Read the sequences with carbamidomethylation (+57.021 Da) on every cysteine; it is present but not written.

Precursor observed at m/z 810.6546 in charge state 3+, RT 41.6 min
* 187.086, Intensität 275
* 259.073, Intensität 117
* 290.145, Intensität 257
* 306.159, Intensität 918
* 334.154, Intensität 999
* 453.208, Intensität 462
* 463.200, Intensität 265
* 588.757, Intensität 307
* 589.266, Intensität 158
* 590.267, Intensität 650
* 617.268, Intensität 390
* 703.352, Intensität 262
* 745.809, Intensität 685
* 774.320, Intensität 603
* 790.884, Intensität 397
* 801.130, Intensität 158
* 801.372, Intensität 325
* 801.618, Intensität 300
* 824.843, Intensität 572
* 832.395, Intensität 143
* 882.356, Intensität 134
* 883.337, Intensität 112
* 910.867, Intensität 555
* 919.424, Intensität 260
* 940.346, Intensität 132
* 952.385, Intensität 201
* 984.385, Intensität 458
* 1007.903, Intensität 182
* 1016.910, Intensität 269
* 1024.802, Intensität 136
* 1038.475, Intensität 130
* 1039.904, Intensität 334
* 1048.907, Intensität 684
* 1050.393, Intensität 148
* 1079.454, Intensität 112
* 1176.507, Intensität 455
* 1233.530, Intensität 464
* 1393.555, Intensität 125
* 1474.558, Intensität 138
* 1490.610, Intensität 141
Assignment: FWEM(+15.99)GDTGPCGPCSEIHYDR
How sure: 99%
Share of listed intensity explained: 81%
Species: Homo sapiens
Order not shown by the fragments: F1-W2, D19-R20
Marked peaks: b2 at 334.154, a2 at 306.159, y12(2+) at 745.809, y18(2+) at 1048.907, y4 at 590.267, y13(2+) at 774.320, y14(2+) at 824.843, y16(2+) at 910.867, y10 at 1233.530, y3 at 453.208, y17(2+) at 984.385, y9 at 1176.507, y10(2+) at 617.268, y18-H2O(2+) at 1039.904, y9(2+) at 588.757, y18-CH4SO(2+) at 1016.910, b3 at 463.200, y5 at 703.352, y7 at 919.424, y2 at 290.145, y17-CH4SO(2+) at 952.385, y6 at 832.395, y12 at 1490.610, y15(2+) at 882.356, b8 at 940.346, y11 at 1393.555, y8 at 1079.454

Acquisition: Organism of origin: Homo sapiens. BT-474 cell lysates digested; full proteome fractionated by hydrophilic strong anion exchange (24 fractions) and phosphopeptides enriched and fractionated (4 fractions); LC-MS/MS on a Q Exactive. Experimental condition: strain: BT-474; material: cultured breast cancer cells; extract: full proteome, hydrophilic strong anion exchange fractionation; fraction: 24. For these spectra the fragmentation method was HCD.